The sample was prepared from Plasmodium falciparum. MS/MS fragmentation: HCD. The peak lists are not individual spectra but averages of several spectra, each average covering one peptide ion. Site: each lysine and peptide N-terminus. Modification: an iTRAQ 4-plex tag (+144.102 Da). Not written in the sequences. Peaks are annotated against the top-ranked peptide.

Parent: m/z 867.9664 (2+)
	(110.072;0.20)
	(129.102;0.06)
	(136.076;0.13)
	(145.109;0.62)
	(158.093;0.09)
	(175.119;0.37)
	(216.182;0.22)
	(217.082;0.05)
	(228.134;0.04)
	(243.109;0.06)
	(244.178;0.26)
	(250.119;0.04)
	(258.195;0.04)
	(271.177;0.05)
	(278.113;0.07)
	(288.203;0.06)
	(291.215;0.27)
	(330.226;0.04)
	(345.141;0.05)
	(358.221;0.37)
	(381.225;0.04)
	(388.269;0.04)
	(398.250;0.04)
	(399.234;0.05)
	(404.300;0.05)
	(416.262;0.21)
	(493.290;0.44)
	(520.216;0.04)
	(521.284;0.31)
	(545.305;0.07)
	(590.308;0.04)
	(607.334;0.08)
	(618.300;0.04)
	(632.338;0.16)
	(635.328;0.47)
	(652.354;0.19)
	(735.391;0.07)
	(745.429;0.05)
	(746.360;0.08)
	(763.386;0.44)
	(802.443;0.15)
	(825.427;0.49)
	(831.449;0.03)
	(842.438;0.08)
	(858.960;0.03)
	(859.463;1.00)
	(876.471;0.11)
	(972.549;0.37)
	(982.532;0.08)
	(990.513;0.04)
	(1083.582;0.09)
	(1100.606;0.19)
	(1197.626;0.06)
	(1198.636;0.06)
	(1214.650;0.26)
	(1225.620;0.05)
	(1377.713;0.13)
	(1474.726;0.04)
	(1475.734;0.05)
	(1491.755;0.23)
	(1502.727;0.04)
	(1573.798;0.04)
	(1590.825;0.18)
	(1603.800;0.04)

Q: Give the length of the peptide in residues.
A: It contains 14 residues.

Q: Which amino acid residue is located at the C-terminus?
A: The residue is arginine (R).

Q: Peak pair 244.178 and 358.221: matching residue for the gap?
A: It works out to 114.043, which fits asparagine (N) (residue mass 114.043).

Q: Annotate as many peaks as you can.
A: 136.076: immonium Y, 145.109: intact tag, 158.093: y1-NH3, 175.119: y1, 216.182: a1, 217.082: internal-SE, 228.134: internal-IGG, 243.109: internal-NQ, 244.178: b1, 250.119: internal-NY-CO, 271.177: y2-NH3, 278.113: internal-NY, 288.203: y2, 330.226: a2, 345.141: internal-SEQ, 358.221: b2, 398.250: y3-H2O, 399.234: y3-NH3, 416.262: y3, 493.290: a3, 520.216: internal-NYNQ, 521.284: b3, 545.305: y4, 607.334: a4, 618.300: b4-NH3, 632.338: y5, 635.328: b4, 735.391: a5, 763.386: b5, 802.443: y7, 842.438: y8-NH3, 858.960: prec-H2O^2, 859.463: y8, 876.471: b6, 972.549: y9, 990.513: b8, 1083.582: y10-NH3, 1100.606: y10, 1197.626: y11-NH3, 1198.636: y11-NH3+i, 1214.650: y11, 1377.713: y12, 1474.726: y13-NH3, 1475.734: y13-NH3+i, 1491.755: y13

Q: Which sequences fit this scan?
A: VNYNQIGGLSEQIR
Match confidence: 99%
Could also be: none in contention

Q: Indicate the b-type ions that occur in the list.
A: b1, b2, b3, b4, b5, b6 and b8.

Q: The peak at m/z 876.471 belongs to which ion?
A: mz=876.471; ion=b6; description=the first 6 residues (VNYNQI), charge 1+

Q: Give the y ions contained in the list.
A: y1, y2, y3, y4, y5, y7, y8, y9, y10, y11, y12 and y13.